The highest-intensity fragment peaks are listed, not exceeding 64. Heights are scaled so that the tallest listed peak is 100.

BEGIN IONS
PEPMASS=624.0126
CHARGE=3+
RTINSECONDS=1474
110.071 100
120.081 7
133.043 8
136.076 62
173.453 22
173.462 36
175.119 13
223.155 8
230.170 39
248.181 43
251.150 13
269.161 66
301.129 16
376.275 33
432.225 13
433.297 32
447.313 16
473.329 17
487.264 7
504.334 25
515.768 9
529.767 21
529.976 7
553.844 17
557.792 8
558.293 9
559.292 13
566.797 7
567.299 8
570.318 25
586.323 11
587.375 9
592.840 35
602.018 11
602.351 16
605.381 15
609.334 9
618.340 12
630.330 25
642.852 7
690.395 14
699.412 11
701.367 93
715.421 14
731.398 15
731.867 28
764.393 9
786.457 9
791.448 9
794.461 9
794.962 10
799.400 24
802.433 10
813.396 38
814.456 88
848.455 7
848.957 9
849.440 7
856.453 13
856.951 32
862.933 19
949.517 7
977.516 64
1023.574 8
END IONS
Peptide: not identified
Neutral mass: 1869.016 Da

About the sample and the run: The origin of the sample is Homo sapiens. Cleaved with trypsin. The instrument was Orbitrap Fusion, and the fragmentation method was HCD.